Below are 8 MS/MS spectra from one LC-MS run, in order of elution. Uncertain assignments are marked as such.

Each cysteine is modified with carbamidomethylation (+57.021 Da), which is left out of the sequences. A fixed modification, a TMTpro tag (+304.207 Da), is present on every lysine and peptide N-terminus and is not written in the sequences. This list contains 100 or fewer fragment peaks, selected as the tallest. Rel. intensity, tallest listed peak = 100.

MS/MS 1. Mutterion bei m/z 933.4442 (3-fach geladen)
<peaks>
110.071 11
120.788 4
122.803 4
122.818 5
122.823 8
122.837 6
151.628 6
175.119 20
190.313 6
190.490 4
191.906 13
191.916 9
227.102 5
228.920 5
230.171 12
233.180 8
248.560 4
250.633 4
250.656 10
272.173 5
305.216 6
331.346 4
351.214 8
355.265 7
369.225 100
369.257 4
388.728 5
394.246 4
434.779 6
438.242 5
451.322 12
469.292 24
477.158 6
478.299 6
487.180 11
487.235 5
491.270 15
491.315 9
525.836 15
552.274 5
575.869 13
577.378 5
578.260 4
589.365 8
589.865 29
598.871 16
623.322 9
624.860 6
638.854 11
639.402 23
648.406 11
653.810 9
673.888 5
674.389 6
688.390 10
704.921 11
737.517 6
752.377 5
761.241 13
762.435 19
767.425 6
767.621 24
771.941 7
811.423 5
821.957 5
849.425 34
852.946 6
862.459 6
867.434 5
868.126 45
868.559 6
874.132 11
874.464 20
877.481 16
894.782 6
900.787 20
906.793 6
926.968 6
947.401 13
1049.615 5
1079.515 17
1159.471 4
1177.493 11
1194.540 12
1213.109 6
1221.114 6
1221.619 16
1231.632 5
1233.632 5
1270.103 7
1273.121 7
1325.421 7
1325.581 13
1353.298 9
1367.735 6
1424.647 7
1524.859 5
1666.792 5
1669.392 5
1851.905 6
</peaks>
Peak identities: 175.119 y(1)+ +R, 272.173 y(2)+ +P, 369.225 y(3)+ +P, 947.401 y(8)+, 1177.493 y(10)+ +TE, 737.517 b(1)+ +K, 868.559 b(2)+ +M, 434.779 b(2)++, 638.854 b(5)++ +S(ph)LQ, 688.390 b(6)++ +V, 811.423 b(8)++ +MD, 351.214 y(3)-H2O+, 438.242 y(4)-H3PO4+, 623.322 y(6)-H3PO4+, 752.377 y(7)-H3PO4+, 849.425 y(8)-H3PO4+, 1079.515 y(10)-H3PO4+, 1159.471 y(10)-H2O+, 1194.540 y(11)-H3PO4+, 1325.581 y(12)-H3PO4+, 1424.647 y(13)-H3PO4+, 469.292 b(3)-H3PO4++, 525.836 b(4)-H3PO4++, 589.865 b(5)-H3PO4++, 639.402 b(6)-H3PO4++, 704.921 b(7)-H3PO4++, 762.435 b(8)-H3PO4++, 852.946 b(9)-H2O++, 877.481 b(10)-H3PO4++, 900.787 prec-H3PO4+++, 227.102 internal-EP, 305.216 tag ion
ID: KMS(ph)LQVMDTEPEGQS(ph)PPR
Chance of being right: 99%
Other contenders: n/a
PTMs: phosphorylation on S3 and phosphorylation on S15 | Precursor error: +1.1 ppm | Explained intensity: 47% | Observed mass: 2797.311 Da

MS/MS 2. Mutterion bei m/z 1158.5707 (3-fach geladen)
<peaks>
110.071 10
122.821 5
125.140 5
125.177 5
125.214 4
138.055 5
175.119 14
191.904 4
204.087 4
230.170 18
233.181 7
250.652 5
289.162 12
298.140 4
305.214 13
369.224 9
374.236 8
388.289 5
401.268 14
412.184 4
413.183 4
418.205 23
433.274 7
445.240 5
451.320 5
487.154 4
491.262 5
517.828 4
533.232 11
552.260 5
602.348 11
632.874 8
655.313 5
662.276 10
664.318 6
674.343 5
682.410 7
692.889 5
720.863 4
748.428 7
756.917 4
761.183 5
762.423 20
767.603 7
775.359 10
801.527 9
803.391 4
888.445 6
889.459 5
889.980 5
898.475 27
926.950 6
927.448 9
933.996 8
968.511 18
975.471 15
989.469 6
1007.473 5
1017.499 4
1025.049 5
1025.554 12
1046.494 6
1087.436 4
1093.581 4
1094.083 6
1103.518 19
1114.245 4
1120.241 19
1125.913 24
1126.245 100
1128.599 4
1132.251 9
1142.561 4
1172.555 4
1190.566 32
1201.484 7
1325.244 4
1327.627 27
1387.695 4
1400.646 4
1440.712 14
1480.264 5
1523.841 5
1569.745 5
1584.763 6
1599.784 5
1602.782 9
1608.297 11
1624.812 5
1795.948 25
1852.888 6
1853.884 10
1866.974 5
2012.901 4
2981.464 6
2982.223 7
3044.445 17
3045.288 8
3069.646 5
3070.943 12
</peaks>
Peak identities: 175.119 y(1)+ +R, 289.162 y(2)+ +N, 418.205 y(3)+ +E, 533.232 y(4)+ +D, 662.276 y(5)+ +E, 775.359 y(6)+ +L, 888.445 y(7)+ +L, 975.471 y(8)+ +S, 1190.566 y(10)+ +SQ, 1327.627 y(11)+ +H, 664.318 y(11)++, 1440.712 y(12)+ +I, 720.863 y(12)++, 1569.745 y(13)+ +E, 1852.888 y(15)+ +PW, 926.950 y(15)++, 2012.901 y(16)+ +C, 1387.695 y(20)++, 1017.499 b(11)++, 1142.561 b(13)++ +IH, 1172.555 y(10)-H2O+, 655.313 y(11)-H2O++, 602.348 b(3)-H3PO4+, 517.828 b(4)-H3PO4++, 632.874 b(6)-H3PO4++, 682.410 b(7)-H3PO4++, 1523.841 b(8)-H3PO4+, 762.423 b(8)-H3PO4++, 968.511 b(11)-H3PO4++, 1025.049 b(12)-H3PO4++, 1093.581 b(13)-H3PO4++, 1584.763 b(21)-NH3++, 1125.913 prec-H3PO4+++, 413.183 internal-PWE, 110.071 immonium H, 305.214 tag ion, 927.448 y(15)++ 13C, 1094.083 b(13)-H3PO4++ 13C, 1853.884 y(15)+ 13C
ID: S(ph)IDKTEVCPWEIHSQSLLEDENR
Chance of being right: 99%
Other contenders: n/a
PTMs: phosphorylation on S1 | Precursor error: +2.1 ppm | Explained intensity: 41% | Observed mass: 3472.690 Da

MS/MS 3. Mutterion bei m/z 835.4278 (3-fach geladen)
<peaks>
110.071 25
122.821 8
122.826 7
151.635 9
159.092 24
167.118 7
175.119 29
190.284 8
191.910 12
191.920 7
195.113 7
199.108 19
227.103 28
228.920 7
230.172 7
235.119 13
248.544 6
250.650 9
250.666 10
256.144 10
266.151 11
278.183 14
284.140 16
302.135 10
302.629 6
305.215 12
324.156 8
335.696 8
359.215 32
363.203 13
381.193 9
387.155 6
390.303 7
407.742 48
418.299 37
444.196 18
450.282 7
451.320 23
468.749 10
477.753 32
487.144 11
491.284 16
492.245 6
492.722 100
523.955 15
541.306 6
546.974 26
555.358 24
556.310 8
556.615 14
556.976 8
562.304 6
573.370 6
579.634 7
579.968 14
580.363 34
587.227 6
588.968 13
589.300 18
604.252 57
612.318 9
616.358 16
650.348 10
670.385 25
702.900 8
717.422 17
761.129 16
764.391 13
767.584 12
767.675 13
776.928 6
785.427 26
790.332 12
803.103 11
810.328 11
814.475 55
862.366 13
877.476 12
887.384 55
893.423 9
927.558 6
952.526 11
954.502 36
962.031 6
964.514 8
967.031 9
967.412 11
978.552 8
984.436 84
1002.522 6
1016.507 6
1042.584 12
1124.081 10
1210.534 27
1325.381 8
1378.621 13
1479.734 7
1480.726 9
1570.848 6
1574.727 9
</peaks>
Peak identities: 451.320 y(1)+ +K, 580.363 y(2)+ +E, 717.422 y(3)+ +H, 359.215 y(3)++, 814.475 y(4)+ +P, 407.742 y(4)++, 927.558 y(5)+ +L, 1042.584 y(6)+ +D, 862.366 b(4)+, 650.348 b(3)-H3PO4+, 764.391 b(4)-H3PO4+, 877.476 b(5)-H3PO4+, 964.514 b(6)-H3PO4+, 1479.734 b(11)-H3PO4+, 110.071 immonium H, 305.215 tag ion, 1480.726 b(11)-H3PO4+ 13C
ID: S(ph)FENISVDSVDLPHEK
Chance of being right: 99%
Other contenders: n/a
PTMs: phosphorylation on S1 | Precursor error: +4.9 ppm | Explained intensity: 21% | Observed mass: 2503.262 Da

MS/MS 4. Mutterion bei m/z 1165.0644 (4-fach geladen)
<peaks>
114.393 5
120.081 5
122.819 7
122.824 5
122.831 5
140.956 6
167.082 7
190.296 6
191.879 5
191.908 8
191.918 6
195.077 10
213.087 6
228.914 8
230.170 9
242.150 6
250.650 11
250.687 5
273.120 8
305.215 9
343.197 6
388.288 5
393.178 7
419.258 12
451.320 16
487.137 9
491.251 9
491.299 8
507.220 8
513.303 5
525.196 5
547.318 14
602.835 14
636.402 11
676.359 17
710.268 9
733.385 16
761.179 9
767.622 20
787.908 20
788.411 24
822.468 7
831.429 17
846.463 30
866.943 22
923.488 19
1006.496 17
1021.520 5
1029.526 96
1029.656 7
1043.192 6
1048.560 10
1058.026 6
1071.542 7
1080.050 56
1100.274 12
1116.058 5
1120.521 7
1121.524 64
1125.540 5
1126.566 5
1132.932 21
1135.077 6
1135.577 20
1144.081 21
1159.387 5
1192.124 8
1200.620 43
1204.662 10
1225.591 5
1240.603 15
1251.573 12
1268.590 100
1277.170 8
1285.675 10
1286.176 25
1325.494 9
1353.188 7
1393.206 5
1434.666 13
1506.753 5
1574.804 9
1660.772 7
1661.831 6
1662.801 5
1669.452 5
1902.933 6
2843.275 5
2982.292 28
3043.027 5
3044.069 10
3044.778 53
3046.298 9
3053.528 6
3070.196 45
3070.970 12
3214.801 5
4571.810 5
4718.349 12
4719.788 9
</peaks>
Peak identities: 451.320 y(1)+ +K, 636.402 y(3)+ +GQ, 822.468 y(5)+ +GE, 1048.560 y(7)+ +PE, 1204.662 y(8)+ +R, 602.835 y(8)++, 1574.804 y(12)+, 787.908 y(12)++, 1661.831 y(13)+ +S, 831.429 y(13)++, 866.943 y(14)++ +A, 923.488 y(15)++ +I, 1029.526 y(17)++ +PD, 1080.050 y(18)++ +T, 1144.081 y(19)++ +Q, 1200.620 y(20)++ +L, 1285.675 y(22)++ +GI, 419.258 b(1)+ +N, 547.318 b(2)+ +Q, 676.359 b(3)+ +E, 733.385 b(4)+ +G, 846.463 b(5)+ +L, 1006.496 b(6)+ +C, 1121.524 b(7)+ +D, 1268.590 b(8)+ +F, 1071.542 y(18)-NH3++, 1135.077 y(19)-H2O++, 1277.170 y(22)-NH3++, 1251.573 b(8)-NH3+, 1434.666 b(10)-H3PO4+, 1660.772 b(12)-H3PO4+, 1240.603 a(8)+, 213.087 internal-PD, 242.150 internal-LQ, 273.120 internal-SQG, 343.197 internal-LQT, 120.081 immonium F, 305.215 tag ion, 788.411 y(12)++ 13C, 1286.176 y(22)++ 13C
ID: NQEGLCDFPS(ph)PENSQGILQTPDIASPSADRPEGEGQK
Chance of being right: 95%
Other contenders: n/a
PTMs: phosphorylation on S10 | Precursor error: +7.5 ppm | Explained intensity: 59% | Observed mass: 4656.228 Da

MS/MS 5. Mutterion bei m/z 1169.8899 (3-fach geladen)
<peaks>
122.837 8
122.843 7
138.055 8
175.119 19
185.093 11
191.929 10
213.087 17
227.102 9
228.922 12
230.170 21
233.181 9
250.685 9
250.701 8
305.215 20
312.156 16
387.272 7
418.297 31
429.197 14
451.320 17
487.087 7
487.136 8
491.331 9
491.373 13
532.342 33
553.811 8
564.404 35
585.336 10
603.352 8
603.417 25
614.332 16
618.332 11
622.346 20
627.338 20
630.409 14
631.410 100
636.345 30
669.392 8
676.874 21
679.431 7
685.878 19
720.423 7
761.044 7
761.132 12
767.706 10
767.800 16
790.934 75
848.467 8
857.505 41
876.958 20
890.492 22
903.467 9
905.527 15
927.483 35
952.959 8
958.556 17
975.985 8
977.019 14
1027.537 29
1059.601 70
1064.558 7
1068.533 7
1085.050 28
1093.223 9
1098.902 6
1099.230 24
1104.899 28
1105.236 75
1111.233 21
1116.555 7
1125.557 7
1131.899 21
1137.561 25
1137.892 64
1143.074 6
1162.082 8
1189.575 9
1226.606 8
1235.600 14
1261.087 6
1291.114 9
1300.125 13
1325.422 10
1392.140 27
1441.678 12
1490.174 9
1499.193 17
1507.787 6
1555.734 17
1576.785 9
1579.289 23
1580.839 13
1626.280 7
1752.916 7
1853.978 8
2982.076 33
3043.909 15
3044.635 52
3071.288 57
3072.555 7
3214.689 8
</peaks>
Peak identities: 175.119 y(1)+ +R, 387.272 y(3)+ +VL, 603.352 y(5)+ +SE, 890.492 y(8)+ +SSL, 418.297 b(1)+ +L, 720.423 b(4)+ +TSN, 848.467 b(5)+ +Q, 585.336 y(5)-H2O+, 1189.575 y(11)-H3PO4+, 952.959 y(14)-NH3++, 305.215 tag ion
ID: LTSNQS(ph)QGSALDKSDDS(ph)DSSLSEVLR
Chance of being right: 35%
Other contenders: LTSNQS(ph)QGS(ph)ALDKSDDSDSSLSEVLR, 25%; LTSNQSQGS(ph)ALDKSDDS(ph)DSSLSEVLR, 10%; LTSNQS(ph)QGSALDKS(ph)DDSDSSLSEVLR, 5%
Observed mass: 3506.648 Da

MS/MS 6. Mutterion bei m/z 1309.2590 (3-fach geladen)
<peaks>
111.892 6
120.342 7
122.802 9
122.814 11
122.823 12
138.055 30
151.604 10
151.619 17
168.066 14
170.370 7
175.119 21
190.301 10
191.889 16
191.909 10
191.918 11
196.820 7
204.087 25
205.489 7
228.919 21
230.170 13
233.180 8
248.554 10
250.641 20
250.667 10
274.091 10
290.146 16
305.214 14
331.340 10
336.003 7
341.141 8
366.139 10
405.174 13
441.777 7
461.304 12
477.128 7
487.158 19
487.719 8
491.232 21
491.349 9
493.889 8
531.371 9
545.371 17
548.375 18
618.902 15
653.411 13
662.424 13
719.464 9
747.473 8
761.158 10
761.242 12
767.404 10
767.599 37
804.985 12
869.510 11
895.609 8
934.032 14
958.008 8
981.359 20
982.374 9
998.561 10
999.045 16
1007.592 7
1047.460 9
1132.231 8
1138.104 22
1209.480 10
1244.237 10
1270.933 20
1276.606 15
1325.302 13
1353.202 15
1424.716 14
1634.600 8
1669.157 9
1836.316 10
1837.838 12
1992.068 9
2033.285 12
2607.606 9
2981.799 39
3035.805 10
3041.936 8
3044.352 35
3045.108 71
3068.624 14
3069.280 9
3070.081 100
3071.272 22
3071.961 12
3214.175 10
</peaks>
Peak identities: 175.119 y(1)+ +R, 290.146 y(2)+ +D, 405.174 y(3)+ +D, 461.304 b(2)+ +GV, 545.371 b(5)++ +KPV, 618.902 b(6)++ +F, 662.424 b(7)++ +S, 747.473 b(9)++ +IG, 804.985 b(10)++ +D, 869.510 b(11)++ +E, 934.032 b(12)++ +E, 998.561 b(13)++ +E, 981.359 y(9)-H3PO4+, 1209.480 y(11)-H3PO4+, 653.411 b(7)-H2O++, 1276.606 prec-H3PO4+++, 305.214 tag ion
ID: GVKPVFSIGDEEEYDTDEIDS(ph)SSMSDDDR
Chance of being right: 30%
Other contenders: GVKPVFSIGDEEEYDTDEIDSSS(ph)MSDDDR, 25%; GVKPVFSIGDEEEYDTDEIDSS(ph)SMSDDDR, 25%; GVKPVFSIGDEEEYDTDEIDSSSMS(ph)DDDR, 15%
Observed mass: 3924.755 Da

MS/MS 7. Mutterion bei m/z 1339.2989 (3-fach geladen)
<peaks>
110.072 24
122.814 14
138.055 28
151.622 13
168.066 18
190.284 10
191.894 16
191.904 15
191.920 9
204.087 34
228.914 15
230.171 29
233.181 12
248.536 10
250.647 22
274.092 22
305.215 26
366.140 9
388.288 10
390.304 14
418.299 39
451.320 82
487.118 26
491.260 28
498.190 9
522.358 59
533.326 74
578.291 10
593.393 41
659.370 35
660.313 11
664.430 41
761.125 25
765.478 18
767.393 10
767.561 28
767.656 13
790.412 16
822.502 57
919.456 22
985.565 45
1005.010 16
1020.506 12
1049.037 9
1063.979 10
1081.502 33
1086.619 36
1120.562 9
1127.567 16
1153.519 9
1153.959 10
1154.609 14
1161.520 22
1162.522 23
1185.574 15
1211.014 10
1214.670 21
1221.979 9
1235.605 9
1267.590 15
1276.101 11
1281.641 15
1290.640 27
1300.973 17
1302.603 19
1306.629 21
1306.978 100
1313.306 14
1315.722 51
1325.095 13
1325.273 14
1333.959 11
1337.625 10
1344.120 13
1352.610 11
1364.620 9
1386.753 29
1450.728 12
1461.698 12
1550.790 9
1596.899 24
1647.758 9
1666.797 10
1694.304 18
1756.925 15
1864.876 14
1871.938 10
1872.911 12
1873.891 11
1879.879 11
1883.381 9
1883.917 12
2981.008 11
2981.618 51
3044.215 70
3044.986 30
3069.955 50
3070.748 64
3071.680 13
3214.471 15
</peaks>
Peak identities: 451.320 y(1)+ +K, 522.358 y(2)+ +A, 593.393 y(3)+ +A, 664.430 y(4)+ +A, 765.478 y(5)+ +T, 822.502 y(6)+ +G, 985.565 y(7)+ +Y, 1086.619 y(8)+ +T, 1214.670 y(9)+ +Q, 1315.722 y(10)+ +T, 1386.753 y(11)+ +A, 1596.899 y(13)+ +PL, 1756.925 y(14)+ +C, 1871.938 y(15)+ +D, 1005.010 y(16)++ +H, 1127.567 y(19)++ +SAS, 418.299 b(1)+ +L, 533.326 b(2)+ +D, 1647.758 b(12)+, 659.370 b(4)-H3PO4+, 790.412 b(5)-H3PO4+, 919.456 b(6)-H3PO4+, 1020.506 b(7)-H3PO4+, 1337.625 b(10)-H3PO4+, 1063.979 b(17)-H2O++, 1081.502 b(18)-H3PO4++, 1161.520 b(19)-H3PO4++, 390.304 a(1)+, 1306.629 prec-H3PO4+++, 110.072 immonium H, 305.215 tag ion
ID: LDGS(ph)METTSEIVDSASHDCPLATQTYGTAAAK
Chance of being right: 95%
Other contenders: n/a
PTMs: phosphorylation on S4 | Precursor error: +0.6 ppm | Explained intensity: 42% | Observed mass: 4014.875 Da

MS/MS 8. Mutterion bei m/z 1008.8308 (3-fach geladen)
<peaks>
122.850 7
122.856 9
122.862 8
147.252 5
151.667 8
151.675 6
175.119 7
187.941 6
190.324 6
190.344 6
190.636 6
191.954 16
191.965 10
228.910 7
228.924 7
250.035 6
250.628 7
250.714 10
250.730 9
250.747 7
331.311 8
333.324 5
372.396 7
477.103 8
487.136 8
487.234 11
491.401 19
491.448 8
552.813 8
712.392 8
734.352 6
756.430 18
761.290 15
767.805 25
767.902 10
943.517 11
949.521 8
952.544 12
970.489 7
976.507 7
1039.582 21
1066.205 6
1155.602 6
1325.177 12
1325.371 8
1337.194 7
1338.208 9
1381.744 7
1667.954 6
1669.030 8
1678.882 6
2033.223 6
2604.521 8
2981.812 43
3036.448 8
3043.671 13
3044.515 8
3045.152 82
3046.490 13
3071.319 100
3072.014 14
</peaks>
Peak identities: 175.119 y(1)+ +R, 756.430 y(6)+, 952.544 y(8)+ +PV, 1039.582 y(9)+ +S, 1381.744 y(12)+ +LND
ID: IRTSY(ph)QS(ph)LTELNDSPVPLELER
Chance of being right: 15%
Other contenders: IRTSY(ph)QSLT(ph)ELNDSPVPLELER, 10%; IRTS(ph)Y(ph)QSLTELNDSPVPLELER, 10%; IRTSYQS(ph)LT(ph)ELNDSPVPLELER, 5%
Observed mass: 3023.471 Da

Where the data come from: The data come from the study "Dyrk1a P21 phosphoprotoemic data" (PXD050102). The sample originates from Mus musculus. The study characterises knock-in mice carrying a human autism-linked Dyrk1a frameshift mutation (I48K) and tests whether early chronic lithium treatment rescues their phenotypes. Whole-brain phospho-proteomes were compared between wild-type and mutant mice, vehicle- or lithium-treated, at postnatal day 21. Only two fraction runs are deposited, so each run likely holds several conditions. Conditions of this sample: material: whole brain; time: postnatal day 21; extract: phosphopeptide immunoaffinity enrichment. Protein digestion was performed with trypsin. Instrument: Orbitrap Fusion, HCD.